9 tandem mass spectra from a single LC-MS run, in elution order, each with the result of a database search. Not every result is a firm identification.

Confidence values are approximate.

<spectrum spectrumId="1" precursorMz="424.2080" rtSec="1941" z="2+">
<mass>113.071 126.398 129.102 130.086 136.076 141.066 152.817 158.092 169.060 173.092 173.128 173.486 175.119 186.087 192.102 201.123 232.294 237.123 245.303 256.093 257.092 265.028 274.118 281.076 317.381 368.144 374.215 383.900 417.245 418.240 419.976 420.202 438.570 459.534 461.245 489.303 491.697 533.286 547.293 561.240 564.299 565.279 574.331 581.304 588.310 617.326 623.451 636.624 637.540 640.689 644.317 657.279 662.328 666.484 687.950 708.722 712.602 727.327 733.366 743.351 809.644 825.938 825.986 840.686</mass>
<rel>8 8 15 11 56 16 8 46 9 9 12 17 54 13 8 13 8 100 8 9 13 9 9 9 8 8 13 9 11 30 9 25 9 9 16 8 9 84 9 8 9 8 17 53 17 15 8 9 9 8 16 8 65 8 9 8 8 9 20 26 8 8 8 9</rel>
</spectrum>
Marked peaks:
* 175.12 = y_1
* 420.20 = y_3
* 533.29 = y_4
* 662.33 = y_5
* 733.37 = y_6
* 186.09 = b_2
* 644.32 = y_5-H2O
* 169.06 = b_2-NH3
* 158.09 = a_2
Best candidate: NAELNMR - 90%

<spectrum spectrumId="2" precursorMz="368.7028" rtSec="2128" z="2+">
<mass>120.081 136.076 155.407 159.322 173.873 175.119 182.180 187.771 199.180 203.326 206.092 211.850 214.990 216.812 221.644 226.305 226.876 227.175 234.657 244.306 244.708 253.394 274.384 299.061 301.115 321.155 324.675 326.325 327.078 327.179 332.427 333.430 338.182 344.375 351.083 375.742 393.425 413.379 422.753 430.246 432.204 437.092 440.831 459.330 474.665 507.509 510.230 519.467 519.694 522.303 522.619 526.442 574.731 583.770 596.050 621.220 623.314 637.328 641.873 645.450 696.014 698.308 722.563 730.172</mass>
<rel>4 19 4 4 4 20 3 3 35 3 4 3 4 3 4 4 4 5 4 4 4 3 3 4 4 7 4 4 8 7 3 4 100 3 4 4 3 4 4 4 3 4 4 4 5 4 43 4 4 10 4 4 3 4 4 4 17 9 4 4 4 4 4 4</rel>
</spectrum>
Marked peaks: -
Best candidate: no reliable match

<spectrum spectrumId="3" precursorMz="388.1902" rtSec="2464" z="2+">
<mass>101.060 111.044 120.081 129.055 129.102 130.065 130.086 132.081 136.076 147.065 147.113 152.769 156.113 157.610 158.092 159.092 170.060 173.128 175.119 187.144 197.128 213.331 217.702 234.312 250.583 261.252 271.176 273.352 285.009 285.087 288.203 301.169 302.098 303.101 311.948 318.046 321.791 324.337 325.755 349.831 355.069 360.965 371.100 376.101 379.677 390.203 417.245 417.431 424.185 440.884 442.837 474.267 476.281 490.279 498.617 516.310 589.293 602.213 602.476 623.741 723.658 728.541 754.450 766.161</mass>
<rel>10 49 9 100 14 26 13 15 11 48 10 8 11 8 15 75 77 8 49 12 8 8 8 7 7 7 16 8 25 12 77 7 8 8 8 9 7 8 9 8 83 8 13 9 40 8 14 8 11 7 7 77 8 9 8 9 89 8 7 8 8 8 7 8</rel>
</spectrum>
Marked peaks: -
Best candidate: none found

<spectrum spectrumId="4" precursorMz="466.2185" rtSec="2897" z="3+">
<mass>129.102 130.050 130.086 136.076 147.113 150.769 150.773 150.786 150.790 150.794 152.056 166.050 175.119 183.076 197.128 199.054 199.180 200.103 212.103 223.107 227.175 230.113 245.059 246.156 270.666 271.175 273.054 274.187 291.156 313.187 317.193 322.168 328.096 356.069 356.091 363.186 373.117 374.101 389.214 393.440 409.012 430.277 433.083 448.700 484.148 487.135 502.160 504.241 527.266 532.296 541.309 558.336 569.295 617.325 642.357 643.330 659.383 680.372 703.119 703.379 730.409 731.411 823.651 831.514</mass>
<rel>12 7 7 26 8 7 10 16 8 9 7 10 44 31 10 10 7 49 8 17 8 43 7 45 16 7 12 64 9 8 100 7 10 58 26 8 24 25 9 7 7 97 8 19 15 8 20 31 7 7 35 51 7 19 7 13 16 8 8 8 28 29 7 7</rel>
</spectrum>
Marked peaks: -
Best candidate: not identified

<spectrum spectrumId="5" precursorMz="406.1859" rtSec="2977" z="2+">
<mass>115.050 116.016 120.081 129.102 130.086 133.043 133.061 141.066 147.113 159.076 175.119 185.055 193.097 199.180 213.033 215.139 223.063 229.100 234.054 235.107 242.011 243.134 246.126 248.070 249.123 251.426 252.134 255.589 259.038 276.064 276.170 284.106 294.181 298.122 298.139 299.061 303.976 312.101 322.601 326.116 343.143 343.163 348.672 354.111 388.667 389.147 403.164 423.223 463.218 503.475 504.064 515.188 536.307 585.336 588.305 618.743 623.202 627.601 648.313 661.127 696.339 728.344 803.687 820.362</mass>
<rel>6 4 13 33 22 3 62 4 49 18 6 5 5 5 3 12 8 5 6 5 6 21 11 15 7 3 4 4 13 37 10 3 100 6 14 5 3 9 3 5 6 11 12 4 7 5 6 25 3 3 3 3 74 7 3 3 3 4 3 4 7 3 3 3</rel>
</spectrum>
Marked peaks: -
Best candidate: unknown

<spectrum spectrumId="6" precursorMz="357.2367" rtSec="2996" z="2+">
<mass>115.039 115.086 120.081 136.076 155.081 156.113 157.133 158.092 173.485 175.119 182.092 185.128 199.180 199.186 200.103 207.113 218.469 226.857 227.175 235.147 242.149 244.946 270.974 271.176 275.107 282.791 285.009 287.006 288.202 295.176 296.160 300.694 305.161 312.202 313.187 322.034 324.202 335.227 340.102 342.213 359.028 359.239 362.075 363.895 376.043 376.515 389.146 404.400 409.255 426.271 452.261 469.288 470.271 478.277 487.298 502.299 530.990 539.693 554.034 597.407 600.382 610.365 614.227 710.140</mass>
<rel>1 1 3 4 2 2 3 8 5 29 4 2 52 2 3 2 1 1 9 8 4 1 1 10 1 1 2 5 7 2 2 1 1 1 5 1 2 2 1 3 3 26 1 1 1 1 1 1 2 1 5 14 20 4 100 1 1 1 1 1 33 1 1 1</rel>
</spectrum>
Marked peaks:
* 175.12 = y_1
* 288.20 = y_2
* 359.24 = y_3
* 487.30 = y_5
* 600.38 = y_6
* 300.69 = y_6++
* 227.18 = b_2
* 426.27 = b_5
* 158.09 = y_1-NH3
* 271.18 = y_2-NH3
* 342.21 = y_3-NH3
* 470.27 = y_5-NH3
* 199.18 = a_2
* 157.13 = internal AI-CO
* 185.13 = internal AI
* 200.10 = internal GAA
* 242.15 = internal IGA
* 313.19 = internal IGAA
Best candidate: LIGAAIR - 40% or LLGAALR - 40% or none of these - 20%
The sequence fits with Ile and with Leu.

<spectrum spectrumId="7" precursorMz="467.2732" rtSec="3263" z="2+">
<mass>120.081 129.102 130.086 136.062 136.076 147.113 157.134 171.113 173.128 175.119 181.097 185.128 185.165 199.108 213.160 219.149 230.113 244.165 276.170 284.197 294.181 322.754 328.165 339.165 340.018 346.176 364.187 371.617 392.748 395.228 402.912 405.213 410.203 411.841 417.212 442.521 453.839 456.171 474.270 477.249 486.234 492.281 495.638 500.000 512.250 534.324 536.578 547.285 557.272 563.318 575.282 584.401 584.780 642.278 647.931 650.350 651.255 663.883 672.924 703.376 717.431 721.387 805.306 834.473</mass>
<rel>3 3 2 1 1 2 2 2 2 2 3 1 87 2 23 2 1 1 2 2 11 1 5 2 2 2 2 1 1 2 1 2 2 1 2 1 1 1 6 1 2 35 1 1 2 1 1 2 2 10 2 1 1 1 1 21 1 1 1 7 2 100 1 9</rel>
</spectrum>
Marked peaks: -
Best candidate: unassigned

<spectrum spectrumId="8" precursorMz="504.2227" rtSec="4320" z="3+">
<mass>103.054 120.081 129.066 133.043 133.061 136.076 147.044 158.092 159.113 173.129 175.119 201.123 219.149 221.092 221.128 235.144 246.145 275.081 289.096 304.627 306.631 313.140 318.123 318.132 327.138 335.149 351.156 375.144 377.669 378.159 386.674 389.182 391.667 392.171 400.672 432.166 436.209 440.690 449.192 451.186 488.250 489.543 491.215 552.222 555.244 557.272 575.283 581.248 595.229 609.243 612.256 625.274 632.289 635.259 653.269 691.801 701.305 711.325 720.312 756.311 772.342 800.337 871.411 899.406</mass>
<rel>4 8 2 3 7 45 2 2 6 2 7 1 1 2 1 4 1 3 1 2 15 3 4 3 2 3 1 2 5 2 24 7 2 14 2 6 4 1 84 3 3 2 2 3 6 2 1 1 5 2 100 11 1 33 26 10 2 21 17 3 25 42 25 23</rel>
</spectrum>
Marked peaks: -
Best candidate: unassigned

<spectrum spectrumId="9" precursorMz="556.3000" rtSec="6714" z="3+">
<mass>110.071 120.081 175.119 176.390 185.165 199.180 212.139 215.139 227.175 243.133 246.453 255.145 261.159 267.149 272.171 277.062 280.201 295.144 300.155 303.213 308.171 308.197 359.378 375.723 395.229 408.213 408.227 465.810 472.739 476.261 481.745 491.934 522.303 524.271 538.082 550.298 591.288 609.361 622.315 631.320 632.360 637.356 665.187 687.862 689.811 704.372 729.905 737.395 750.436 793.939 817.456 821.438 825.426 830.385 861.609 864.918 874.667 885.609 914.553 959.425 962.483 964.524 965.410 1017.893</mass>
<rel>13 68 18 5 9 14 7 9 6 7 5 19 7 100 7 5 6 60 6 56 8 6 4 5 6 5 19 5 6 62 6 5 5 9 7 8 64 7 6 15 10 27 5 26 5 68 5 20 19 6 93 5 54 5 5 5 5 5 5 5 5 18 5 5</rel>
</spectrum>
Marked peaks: -
Best candidate: no peptide assigned
Part of the spectrum fits: FFLIDGFPR, 2+, precursor 556.30. Ions: y_1 175.12, y_2 272.17, b_2 295.14, b_3 408.23, y_4 476.26, y_5 591.29, y_6 704.37, y_7 817.46, y_8 964.52

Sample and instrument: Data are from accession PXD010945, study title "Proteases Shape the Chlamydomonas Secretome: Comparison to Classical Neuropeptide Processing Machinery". Organism of origin: Chlamydomonas reinhardtii. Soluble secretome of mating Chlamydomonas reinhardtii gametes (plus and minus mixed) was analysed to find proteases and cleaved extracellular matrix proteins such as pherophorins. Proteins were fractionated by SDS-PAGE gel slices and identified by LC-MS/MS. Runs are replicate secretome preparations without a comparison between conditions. Sample details: material: soluble secretome of mating gametes; extract: SDS-PAGE gel slice, tryptic digest. Proteins were cut into peptides with trypsin. Instrument used: Orbitrap Fusion.